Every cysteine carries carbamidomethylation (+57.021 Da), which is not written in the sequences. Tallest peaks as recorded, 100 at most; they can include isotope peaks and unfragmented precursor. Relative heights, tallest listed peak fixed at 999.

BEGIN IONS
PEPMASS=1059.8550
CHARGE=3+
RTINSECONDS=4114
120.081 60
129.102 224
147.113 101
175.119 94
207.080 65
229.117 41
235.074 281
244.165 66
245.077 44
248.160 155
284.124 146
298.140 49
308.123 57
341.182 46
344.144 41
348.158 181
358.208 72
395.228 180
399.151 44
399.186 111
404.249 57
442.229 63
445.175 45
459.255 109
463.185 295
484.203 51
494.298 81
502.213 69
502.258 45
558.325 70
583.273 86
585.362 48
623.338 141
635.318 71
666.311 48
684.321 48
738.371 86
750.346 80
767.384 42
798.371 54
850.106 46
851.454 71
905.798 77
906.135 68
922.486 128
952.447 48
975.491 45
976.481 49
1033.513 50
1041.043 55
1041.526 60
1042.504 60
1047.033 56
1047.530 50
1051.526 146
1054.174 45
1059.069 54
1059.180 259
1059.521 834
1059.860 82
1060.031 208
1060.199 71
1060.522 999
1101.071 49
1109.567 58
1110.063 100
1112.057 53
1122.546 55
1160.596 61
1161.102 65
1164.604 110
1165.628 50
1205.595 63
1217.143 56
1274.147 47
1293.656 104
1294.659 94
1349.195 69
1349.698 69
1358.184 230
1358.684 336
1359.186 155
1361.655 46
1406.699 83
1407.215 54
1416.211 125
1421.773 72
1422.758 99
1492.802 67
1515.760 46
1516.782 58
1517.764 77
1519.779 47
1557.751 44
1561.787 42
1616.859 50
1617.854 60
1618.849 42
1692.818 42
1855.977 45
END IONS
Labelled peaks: y1 at 147.113, y2 at 248.160, y3 at 395.228, y4 at 494.298, y5 at 623.338, y6 at 738.371, y7 at 851.454, y8 at 922.486, y9 at 1051.526, y10 at 1164.604, y11 at 1293.656, y13 at 1492.802, y19++ at 1041.043, y20++ at 1109.567, y23++ at 1274.147, y25++ at 1358.184, y28++ at 1515.760, b2 at 235.074, b3 at 348.158, b4 at 463.185, y1-H2O at 129.102, y9-H2O at 1033.513, y25-H2O++ at 1349.195, y26-H2O++ at 1406.699, b4-CH4SO at 399.186, b4-H2O at 445.175, a2 at 207.080, precursor-NH3+++ at 1054.174, precursor+++ at 1059.860, internal LD at 229.117, internal DE at 245.077, internal DPA at 284.124, internal DEV at 344.144, internal DPAD at 399.151, internal PADLTH at 635.318, immonium F at 120.081, precursor+++ M+1 at 1060.199, y20++ M+1 at 1110.063, y11 M+1 at 1294.659, y25-H2O++ M+1 at 1349.698, y25++ M+1 at 1358.684, y25++ M+2 at 1359.186
Candidates: {"M(ox)SLDPADLTHDTTGLTAKELEALDEVFTK": 0.99}
Monoisotopic mass: 3176.5435 Da
Cleavages seen: 19 of 28
Species: Homo sapiens
Stretches of unproven order: P5-A6, D7-T9, D11-T16, A17-K18

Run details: Species of origin: Homo sapiens. Sample conditions: clinical group: histologically normal; time: fetal; material: heart; extract: basic reversed-phase peptide fractionation; method: basic reversed-phase fractionation, LTQ Orbitrap Elite; fraction: 06. The peptides result from digestion with trypsin. Fragmentation by HCD.